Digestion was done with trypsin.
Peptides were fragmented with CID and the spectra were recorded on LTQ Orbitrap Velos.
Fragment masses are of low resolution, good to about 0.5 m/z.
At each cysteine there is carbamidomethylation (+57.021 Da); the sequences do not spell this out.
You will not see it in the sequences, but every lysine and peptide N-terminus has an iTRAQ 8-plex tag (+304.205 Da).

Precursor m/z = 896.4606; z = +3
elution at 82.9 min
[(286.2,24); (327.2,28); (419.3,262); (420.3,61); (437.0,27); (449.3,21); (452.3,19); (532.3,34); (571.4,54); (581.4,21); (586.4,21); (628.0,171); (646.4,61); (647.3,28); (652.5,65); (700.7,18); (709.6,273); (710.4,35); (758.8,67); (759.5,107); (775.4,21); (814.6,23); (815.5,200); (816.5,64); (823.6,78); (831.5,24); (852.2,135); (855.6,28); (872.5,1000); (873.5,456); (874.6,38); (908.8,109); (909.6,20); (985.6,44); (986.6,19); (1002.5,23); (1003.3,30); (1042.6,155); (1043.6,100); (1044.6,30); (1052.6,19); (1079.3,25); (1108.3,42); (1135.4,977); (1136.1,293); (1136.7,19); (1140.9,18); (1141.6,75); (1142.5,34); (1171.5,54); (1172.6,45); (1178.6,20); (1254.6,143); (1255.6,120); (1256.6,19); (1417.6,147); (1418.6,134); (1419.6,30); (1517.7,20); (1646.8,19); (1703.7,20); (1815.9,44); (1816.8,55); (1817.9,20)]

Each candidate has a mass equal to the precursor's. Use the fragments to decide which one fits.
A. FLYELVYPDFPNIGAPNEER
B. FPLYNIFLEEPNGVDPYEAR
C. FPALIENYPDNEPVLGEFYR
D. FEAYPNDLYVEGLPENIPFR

D, that is, FEAYPNDLYVEGLPENIPFR. Counting the matched b and y ions gives 1 for A, 3 for B, 1 for C and 19 for D.

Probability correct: 99%
Assigned peaks:
ion	m/z
y(7)	872.5
b(17)++	1135.4
y(7) isotope	873.5
b(9)++	709.6
y(3)	419.3
b(4)	815.5
b(8)++	628.0
y(9)	1042.6
b(9)	1417.6
b(8)	1254.6
b(12)++	852.2
b(9) isotope	1418.6
b(8) isotope	1255.6
b(13)++	908.8
y(9) isotope	1043.6
b(11)++	823.6
b(7)	1141.6
b(3)	652.5
b(4) isotope	816.5
y(5)	646.4
y(3) isotope	420.3
b(13) isotope	1816.8
y(10)	1171.5
y(10) isotope	1172.6
b(13)	1815.9
y(8)	985.6
b(7) isotope	1142.5
y(4)	532.3
y(7)-NH3	855.6
y(5) isotope	647.3
y(14)++	831.5
b(11)-H2O++	814.6
y(6)	775.4
y(10)++	586.4
b(2)	581.4
b(1)	452.3
y(8) isotope	986.6